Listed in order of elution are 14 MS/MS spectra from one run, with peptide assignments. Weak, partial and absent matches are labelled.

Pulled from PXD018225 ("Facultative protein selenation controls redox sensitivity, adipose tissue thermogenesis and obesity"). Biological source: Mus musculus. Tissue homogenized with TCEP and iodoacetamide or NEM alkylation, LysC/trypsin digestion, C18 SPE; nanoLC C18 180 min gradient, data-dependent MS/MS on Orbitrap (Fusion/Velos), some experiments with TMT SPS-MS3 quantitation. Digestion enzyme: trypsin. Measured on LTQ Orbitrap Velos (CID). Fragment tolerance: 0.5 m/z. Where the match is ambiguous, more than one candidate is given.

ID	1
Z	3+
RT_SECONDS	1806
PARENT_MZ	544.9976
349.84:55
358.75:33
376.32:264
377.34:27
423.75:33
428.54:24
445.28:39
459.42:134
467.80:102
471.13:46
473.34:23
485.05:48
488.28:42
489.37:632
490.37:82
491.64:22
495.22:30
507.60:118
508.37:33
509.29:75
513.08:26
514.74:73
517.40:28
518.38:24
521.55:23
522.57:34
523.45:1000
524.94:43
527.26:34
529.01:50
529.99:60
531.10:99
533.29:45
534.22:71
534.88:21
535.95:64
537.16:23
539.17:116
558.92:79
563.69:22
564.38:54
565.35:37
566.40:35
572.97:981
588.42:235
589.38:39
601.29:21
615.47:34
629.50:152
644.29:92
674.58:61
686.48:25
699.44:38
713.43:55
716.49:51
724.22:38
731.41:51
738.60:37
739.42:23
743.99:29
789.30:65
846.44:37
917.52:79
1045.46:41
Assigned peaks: y(1) 376.32, y(1)+i 377.34, y(4)^2 459.42, y(2) 489.37, y(2)+i 490.37, y(6)^2 523.45, parent-18^3 539.17, y(7)^2 or b(8)^2 572.97, b(4) 588.42, b(4)+i 589.38, b(9)^2 629.50, b(6) 716.49
Top hit: M[Oxidation]LC[Nethylmaleimide]VAGAK[TMT6plex]LK[TMT6plex] [85%]; else [TMT6plex]-VERSTDQVIK[TMT6plex] [5%]
The evidence is split between these peptides.
Bonds covered: 4 of 9
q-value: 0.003
Protein: Homeobox protein cut-like 1 (Cux1, P53564)
Measured neutral mass: 1631.971 Da

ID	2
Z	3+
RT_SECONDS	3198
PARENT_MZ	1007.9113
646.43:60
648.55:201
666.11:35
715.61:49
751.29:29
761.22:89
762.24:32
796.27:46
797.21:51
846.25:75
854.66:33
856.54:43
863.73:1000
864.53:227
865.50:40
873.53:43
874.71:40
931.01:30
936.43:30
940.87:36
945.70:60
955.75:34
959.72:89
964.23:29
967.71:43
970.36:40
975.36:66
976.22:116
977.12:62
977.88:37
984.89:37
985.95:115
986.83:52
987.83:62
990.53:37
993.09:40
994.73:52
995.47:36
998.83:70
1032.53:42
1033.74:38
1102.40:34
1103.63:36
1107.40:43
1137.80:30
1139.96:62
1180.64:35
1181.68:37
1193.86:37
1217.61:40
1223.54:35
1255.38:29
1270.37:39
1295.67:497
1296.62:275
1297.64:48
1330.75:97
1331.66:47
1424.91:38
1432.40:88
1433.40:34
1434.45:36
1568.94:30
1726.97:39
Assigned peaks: y(3) 646.43, b(7)^2 648.55, y(11)^2 666.11, y(12)^2 715.61, b(9)^2 761.22, y(5)-18 856.54, y(15)^2 863.73, y(6) 945.70, b(14)^2 959.72, y(17)^2 or b(15)-18^2 985.95, y(7) 1032.53, y(8) 1103.63, b(6) 1180.64, y(21)^2 1217.61, b(7) 1295.67, b(7)+i 1296.62, y(11) 1330.75, y(11)+i 1331.66
Top hit: [TMT6plex]-K[TMT6plex]TVTYEDPQAVGGLASALDNRK[TMT6plex] selected as M+1 [98%]
Bonds covered: 10 of 21
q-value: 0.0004
Protein: TOM1-like protein 2 (Tom1l2, Q5SRX1)
Measured neutral mass: 3020.712 Da (M+1 peak)

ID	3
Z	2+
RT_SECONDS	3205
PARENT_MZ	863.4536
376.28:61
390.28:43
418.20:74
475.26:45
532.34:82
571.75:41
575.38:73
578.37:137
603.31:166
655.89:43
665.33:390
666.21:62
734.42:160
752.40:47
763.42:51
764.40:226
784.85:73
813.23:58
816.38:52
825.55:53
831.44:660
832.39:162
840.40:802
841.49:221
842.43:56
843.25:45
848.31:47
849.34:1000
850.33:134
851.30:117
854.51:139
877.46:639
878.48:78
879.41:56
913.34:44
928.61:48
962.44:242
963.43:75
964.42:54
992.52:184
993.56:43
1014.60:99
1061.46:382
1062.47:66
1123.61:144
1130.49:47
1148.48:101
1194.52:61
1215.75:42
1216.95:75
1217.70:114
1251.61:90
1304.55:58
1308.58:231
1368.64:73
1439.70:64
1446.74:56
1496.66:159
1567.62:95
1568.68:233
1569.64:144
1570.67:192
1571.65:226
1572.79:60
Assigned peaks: y(1) 376.28, a(2) 390.28, b(2) 418.20, b(3) 475.26, b(4) 532.34, a(5) 575.38, y(3) 578.37, b(5) 603.31, y(4) 665.33, y(4)+i 666.21, b(6) 734.42, y(5) 764.40, b(7)-18 831.44, b(7)-18+i 832.39, b(7) 849.34, b(7)+i 850.33, parent-18^2 854.51, y(6) 877.46, y(6)+i 878.48, b(8) 962.44, b(8)+i 963.43, y(7) 992.52, y(7)+i 993.56, b(9) 1061.46, b(9)+i 1062.47, y(8) 1123.61, b(10)-18 1130.49, b(10) 1148.48, y(9) 1194.52, b(11)-18 1217.70, y(10) 1251.61, y(11) 1308.58, y(12) 1439.70
Top hit: [TMT6plex]-GMGGAMDLVSSS[Formyl]K[TMT6plex] [50%]; else [TMT6plex]-GMGGAMDLVSS[Formyl]SK[TMT6plex] [35%]
The peaks do not settle the modification site.
Protein: Succinyl-CoA:3-ketoacid coenzyme A transferase 1, mitochondrial (Oxct1, Q9D0K2)
Measured neutral mass: 1724.893 Da

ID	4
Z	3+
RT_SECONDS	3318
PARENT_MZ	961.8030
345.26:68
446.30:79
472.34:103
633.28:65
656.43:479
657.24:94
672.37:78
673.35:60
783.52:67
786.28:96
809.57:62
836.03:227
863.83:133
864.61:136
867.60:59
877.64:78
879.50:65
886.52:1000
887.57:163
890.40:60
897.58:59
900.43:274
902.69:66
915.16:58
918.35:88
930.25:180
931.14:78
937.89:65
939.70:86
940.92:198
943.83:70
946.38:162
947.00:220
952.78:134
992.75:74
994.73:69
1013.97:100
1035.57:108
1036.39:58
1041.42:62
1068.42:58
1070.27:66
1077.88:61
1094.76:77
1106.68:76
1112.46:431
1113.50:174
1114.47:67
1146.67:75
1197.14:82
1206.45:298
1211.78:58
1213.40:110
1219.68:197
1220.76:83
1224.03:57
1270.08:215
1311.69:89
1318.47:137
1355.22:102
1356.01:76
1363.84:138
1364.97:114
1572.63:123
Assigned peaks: b(1) 345.26, b(2) 446.30, b(4) 672.37, b(5) 786.28, y(4) 809.57, y(11)^2 836.03, y(12)^2 886.52, b(6) 900.43, y(13)^2 943.83, y(6) 1035.57, y(6)+i 1036.39, y(16)^2 1106.68, b(8) 1112.46, b(8)+i 1113.50, b(9) 1213.40, y(18)^2 1219.68, y(19)^2 1270.08, y(8) 1311.69, b(19)^2 1355.22, b(12) 1572.63
Top hit: [TMT6plex]-DTPENNPDTPFDFT[Formyl]PENYK[TMT6plex]R [90%]
Bonds covered: 12 of 19
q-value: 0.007
Protein: NADH dehydrogenase [ubiquinone] flavoprotein 2, mitochondrial (Ndufv2, Q9D6J6)
Measured neutral mass: 2882.387 Da

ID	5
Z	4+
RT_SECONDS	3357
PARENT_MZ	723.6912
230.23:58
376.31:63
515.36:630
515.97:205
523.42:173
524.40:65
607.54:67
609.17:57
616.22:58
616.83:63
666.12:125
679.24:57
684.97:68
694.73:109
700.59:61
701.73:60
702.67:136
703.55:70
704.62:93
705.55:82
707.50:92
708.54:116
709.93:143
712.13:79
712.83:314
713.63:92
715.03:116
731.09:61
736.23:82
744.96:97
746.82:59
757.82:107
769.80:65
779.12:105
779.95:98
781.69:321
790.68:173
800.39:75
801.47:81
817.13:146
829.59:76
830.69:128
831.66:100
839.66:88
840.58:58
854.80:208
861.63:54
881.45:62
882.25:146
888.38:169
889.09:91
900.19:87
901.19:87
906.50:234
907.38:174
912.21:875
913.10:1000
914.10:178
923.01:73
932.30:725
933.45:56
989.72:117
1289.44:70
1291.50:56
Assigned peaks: y(1) 376.31, b(5)^2 515.36, y(2) 523.42, y(2)+i 524.40, b(8)^2 666.12, y(10)^2 702.67, b(16)^3 715.03, y(11)^2 731.09, b(10)-18^2 736.23, b(10)^2 744.96, b(17)^3 757.82, y(12)^2 781.69, b(18)^3 790.68, b(11)^2 801.47, y(18)^3 817.13, b(19)^3 839.66, y(19)^3 854.80, y(5)-17 861.63, y(14)^2 881.45, y(15)-18^2 923.01, y(15)^2 932.30, y(16)^2 989.72
Top hit: [TMT6plex]-TLLK[TMT6plex]DTTVTGLGR[Methyl]GQQQVFK[TMT6plex] [80%]; else none of these [20%]
Measured neutral mass: 2890.736 Da

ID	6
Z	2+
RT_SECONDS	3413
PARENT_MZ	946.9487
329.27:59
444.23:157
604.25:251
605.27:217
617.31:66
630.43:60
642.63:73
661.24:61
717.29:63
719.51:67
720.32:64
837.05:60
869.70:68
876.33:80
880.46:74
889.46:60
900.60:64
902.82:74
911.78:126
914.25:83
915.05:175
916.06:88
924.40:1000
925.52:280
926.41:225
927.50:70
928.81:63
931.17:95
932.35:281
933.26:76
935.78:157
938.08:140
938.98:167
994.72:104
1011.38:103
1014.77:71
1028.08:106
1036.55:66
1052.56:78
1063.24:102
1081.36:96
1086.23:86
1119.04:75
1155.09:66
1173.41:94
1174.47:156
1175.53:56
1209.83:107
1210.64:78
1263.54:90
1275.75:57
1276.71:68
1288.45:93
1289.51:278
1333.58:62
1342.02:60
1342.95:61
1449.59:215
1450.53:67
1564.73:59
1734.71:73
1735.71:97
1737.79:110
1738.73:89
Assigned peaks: b(1) 329.27, b(2) 444.23, y(2) 604.25, b(4) 630.43, b(5) 717.29, y(3) 719.51, b(8) 1173.41, b(9) 1288.45
Top hit: [TMT6plex]-VDGESLC[Nethylmaleimide]DDC[Nethylmaleimide]K[TMT6plex] selected as M+1 [75%]; else none of these [25%]
Measured neutral mass: 1891.883 Da (M+1 peak)

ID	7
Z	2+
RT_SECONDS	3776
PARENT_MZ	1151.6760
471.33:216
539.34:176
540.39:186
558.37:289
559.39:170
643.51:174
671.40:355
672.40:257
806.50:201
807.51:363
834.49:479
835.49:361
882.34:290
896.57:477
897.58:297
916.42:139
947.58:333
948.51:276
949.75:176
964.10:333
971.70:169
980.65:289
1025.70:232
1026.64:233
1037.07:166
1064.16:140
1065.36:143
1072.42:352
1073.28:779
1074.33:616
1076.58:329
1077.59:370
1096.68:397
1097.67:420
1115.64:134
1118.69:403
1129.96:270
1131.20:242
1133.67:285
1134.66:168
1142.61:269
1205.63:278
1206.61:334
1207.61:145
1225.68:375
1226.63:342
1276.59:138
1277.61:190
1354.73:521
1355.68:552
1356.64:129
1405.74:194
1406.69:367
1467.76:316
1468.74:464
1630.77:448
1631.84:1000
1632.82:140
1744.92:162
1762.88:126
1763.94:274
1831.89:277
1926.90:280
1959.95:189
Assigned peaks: b(2) 471.33, y(2) 539.34, b(3)-18 540.39, b(3) 558.37, b(4) 671.40, a(5) 806.50, b(5) 834.49, y(3) 896.57, y(3)+i 897.58, b(6) 947.58, y(4) 1025.70, b(7) 1076.58, y(5) 1096.68, b(8) 1205.63, y(6) 1225.68, y(6)+i 1226.63, b(9) 1276.59, y(7) 1354.73, y(7)+i 1355.68, b(10) 1405.74, y(8) 1467.76, y(9) 1630.77, b(11)-18 1744.92, b(11) 1762.88
Top hit: [TMT6plex]-LQSIYIEEAEK[TMT6plex]YK[TMT6plex] selected as M+1 [98%]
Bonds covered: 10 of 12
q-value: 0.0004
Protein: Microtubule-associated tumor suppressor 1 homolog (Mtus1, Q5HZI1)
Measured neutral mass: 2301.337 Da (M+1 peak)

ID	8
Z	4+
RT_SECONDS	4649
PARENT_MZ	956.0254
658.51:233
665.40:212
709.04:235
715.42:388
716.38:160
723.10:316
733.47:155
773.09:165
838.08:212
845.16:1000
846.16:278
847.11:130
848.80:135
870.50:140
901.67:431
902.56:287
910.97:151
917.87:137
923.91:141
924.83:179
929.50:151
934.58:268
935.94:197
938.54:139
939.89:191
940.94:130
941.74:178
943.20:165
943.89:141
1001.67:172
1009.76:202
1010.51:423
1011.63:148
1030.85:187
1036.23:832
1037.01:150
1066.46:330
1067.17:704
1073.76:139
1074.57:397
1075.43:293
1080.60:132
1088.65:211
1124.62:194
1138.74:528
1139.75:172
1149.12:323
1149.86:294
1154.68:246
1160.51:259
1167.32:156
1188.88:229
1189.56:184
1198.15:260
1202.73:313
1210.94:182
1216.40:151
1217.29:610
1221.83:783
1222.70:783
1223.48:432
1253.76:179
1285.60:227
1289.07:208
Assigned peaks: b(8)^2 658.51, b(4) 715.42, b(4)+i 716.38, b(9)^2 723.10, y(2) 733.47, b(11)^2 845.16, b(12)^2 901.67, b(14)^2 1009.76, y(13)^2 1010.51, y(14)^2 1067.17, y(5) 1088.65, y(15)^2 1124.62, b(16)^2 1138.74, y(17)^2 1253.76
Top hit: [TMT6plex]-LQEDATK[TMT6plex]AEEDLSEEEQ[Deamidated]SQLNQLK[TMT6plex]K[TMT6plex] [55%]; else [TMT6plex]-LQEDATK[TMT6plex]AEEDLSEEEQSQLNQLK[TMT6plex]K[TMT6plex] selected as M+1 [10%]; else [TMT6plex]-LQEDATK[TMT6plex]AEEDLSEEEQSQ[Deamidated]LNQLK[TMT6plex]K[TMT6plex] [10%]; else [TMT6plex]-LQEDATK[TMT6plex]AEEDLSEEEQSQLN[Deamidated]QLK[TMT6plex]K[TMT6plex] [10%]
Protein: Nitric oxide-associated protein 1 (Noa1, Q9JJG9)
Measured neutral mass: 3820.072 Da

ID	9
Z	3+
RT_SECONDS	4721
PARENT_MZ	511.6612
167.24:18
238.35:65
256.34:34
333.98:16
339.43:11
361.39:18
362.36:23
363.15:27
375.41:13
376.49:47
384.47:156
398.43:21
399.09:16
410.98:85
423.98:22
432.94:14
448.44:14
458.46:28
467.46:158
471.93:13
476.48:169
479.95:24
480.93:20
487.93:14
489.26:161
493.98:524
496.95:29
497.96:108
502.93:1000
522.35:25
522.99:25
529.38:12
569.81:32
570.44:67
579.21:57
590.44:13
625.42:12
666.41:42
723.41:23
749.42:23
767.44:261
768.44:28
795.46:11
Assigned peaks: y(1) 376.49, b(2) 384.47, b(6)^2 398.43, y(2) 489.26, b(8)^2 522.35
Top hit: [TMT6plex]-GPLQVAFTIK[TMT6plex] selected as M+1 [90%]
Bonds covered: 4 of 9
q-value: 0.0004
Protein: NADPH:adrenodoxin oxidoreductase, mitochondrial (Fdxr, Q61578)
Measured neutral mass: 1531.962 Da (M+1 peak)

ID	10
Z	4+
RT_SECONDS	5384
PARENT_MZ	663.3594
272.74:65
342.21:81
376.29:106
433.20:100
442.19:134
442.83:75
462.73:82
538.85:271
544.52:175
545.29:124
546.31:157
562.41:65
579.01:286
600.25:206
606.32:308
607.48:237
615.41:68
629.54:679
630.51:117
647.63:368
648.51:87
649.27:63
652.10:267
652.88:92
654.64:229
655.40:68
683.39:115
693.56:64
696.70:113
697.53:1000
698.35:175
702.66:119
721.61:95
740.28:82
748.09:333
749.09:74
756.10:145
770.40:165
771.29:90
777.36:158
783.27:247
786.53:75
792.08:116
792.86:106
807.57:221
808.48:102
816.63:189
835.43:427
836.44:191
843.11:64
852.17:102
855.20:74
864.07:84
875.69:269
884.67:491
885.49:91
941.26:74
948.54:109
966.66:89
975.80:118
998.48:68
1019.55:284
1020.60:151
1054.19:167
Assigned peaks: y(5)^2 342.21, y(3) 433.20, y(4) 546.31, b(8)^2 579.01, y(17)^3 606.32, b(9)^2 629.54, y(5) 683.39, y(13)^2 697.53, b(19)^3 740.28, y(14)^2 748.09, b(12)^2 756.10, y(6) 770.40, y(6)+i 771.29, y(15)^2 816.63, b(5) 835.43, b(5)+i 836.44, y(16)-18^2 843.11, y(16)^2 852.17, b(15)-18^2 875.69, b(15)^2 884.67, b(16)^2 941.26, b(6) 948.54, y(8) 998.48, b(7) 1019.55, b(7)+i 1020.60
Top hit: [TMT6plex]-LTLYDIAHTPGVAADLSHIET[Formyl]R [85%]; else none of these [15%]
Bonds covered: 12 of 21
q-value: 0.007
Protein: Malate dehydrogenase, mitochondrial (Mdh2, P08249)
Measured neutral mass: 2649.408 Da

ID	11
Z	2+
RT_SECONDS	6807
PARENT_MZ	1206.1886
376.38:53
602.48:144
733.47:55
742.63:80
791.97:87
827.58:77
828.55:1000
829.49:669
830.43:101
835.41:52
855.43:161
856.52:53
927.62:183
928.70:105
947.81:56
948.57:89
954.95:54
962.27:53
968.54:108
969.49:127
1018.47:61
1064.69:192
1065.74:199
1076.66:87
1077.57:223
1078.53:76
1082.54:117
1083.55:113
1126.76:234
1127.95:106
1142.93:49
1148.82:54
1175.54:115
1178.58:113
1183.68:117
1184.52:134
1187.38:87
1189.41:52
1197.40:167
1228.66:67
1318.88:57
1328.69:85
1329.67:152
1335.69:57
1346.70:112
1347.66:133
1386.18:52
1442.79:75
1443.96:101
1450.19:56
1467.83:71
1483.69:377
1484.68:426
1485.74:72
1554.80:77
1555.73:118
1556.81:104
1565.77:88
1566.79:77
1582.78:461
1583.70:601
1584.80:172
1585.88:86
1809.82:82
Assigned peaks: y(1) 376.38, y(3) 602.48, b(11)^2 791.97, a(5) 827.58, y(5) 828.55, y(5)+i 829.49, b(5) 855.43, b(5)+i 856.52, y(6) 927.62, y(6)+i 928.70, b(6) 968.54, y(7) 1064.69, b(7) 1082.54, b(8) 1183.68, y(9) or b(9)-18 1328.69, b(9)-17 1329.67, b(9) 1346.70, y(10) 1442.79, b(10) 1483.69, b(10)+i 1484.68, a(11) 1554.80, b(11)-17 1565.77, b(11)-17+i 1566.79, b(11) 1582.78
Top hit: [TMT6plex]-GIC[Nethylmaleimide]NLLNTYHVPELIK[TMT6plex] selected as M+1 [75%]; else [TMT6plex]-GIC[Nethylmaleimide]NLLN[Deamidated]TYHVPELIK[TMT6plex] [20%]
The 1 Da shift has two readings: isotope or deamidation.
Protein: Leucine-rich PPR motif-containing protein, mitochondrial (Lrpprc, Q6PB66)
Measured neutral mass: 2410.363 Da (M+1 peak)

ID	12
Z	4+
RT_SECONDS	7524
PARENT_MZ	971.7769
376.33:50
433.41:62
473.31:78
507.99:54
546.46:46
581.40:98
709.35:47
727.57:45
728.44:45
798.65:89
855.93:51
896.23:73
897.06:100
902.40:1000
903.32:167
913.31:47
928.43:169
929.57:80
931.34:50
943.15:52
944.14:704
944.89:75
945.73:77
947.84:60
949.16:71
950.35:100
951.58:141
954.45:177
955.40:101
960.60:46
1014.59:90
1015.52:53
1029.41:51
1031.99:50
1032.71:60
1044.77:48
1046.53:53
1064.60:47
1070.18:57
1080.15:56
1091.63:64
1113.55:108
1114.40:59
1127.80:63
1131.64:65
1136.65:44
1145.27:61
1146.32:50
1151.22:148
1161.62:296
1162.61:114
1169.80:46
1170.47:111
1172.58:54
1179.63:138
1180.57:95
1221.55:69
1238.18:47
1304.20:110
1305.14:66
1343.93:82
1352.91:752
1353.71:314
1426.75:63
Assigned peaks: y(1) 376.33, y(2) 433.41, y(3) 546.46, b(5) 727.57, b(6) 798.65, y(23)^3 902.40, b(16)^2 944.14, b(7) 945.73, y(15)^2 950.35, y(24)^3 951.58, b(8)-18 or y(7)-18 1014.59, b(9)-18 or y(19)-18^2 1161.62, b(20)^2 1169.80, y(19)^2 1170.47, b(9) 1179.63, b(9)+i 1180.57, y(22)^2 1304.20, y(23)-18^2 1343.93, y(23)^2 1352.91
Top hit: [TMT6plex]-LSLALAFSFPPVASEQPHSELGNTQQQTELGK[TMT6plex] selected as M+1 [90%]
Bonds covered: 13 of 31
Protein: Fructose-bisphosphate aldolase (Aldoa, A6ZI44)
Measured neutral mass: 3883.078 Da (M+1 peak)

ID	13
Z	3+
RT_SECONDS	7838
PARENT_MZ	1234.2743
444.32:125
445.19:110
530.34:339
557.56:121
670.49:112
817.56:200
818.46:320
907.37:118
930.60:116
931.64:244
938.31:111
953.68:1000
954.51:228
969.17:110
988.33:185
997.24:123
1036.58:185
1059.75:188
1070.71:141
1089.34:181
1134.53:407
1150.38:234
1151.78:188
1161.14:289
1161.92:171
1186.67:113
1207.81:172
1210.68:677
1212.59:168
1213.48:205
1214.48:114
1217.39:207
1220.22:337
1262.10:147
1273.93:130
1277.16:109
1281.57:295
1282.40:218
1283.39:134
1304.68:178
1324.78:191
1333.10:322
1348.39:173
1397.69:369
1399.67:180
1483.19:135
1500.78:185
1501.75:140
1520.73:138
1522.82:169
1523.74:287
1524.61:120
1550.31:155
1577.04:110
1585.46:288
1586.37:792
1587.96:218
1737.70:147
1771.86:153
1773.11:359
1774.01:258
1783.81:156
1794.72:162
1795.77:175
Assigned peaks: y(8)^2 444.32, b(4) 530.34, b(7) 907.37, y(18)^2 953.68, b(8) 1036.58, b(9) 1150.38, y(23)^2 1210.68, b(10) 1281.57, b(10)+i 1282.40, y(25)^2 1333.10, y(26)^2 1397.69, b(26)^2 1500.78, y(28)^2 1520.73, y(15) 1522.82, b(27)^2 1550.31, y(29)^2 1586.37, b(15) 1794.72, b(15)+i 1795.77
Top hit: [TMT6plex]-GGADMFVENMPGFPDN[Deamidated]IRPSSSGGYWVAAATIR [30%]; else none of these [70%]
Measured neutral mass: 3699.801 Da

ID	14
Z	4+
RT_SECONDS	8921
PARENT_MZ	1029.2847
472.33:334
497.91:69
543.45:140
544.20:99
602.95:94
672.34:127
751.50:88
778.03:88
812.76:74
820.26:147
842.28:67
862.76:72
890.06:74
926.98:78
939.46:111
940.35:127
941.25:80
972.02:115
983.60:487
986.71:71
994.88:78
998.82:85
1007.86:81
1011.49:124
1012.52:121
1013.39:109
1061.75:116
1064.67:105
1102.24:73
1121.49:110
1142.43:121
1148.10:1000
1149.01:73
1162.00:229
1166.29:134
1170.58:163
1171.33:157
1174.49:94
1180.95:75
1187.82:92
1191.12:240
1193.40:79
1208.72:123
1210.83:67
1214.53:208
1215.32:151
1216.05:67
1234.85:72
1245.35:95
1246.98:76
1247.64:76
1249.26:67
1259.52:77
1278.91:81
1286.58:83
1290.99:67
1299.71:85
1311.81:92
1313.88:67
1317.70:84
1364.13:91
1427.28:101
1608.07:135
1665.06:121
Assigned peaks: y(4) 472.33, y(5) 543.45, y(6) 672.34, b(15)^2 862.76, b(16)^2 926.98, b(17)^2 983.60, b(19)-18^2 1061.75, b(20)^2 1121.49, b(21)^2 1170.58, b(22)^2 1234.85, b(24)^2 1364.13, b(27)^2 1608.07, b(28)^2 1665.06
Top hit: [TMT6plex]-LLISHEAPLTGGFASEISSTVQEEC[Nethylmaleimide]FLNLEAPISR selected as M+1 [50%]; else [TMT6plex]-LLISHEAPLTGGFASEISSTVQ[Deamidated]EEC[Nethylmaleimide]FLNLEAPISR [25%]; else none of these [25%]
The 1 Da shift has two readings: isotope or deamidation.
Measured neutral mass: 4113.110 Da (M+1 peak)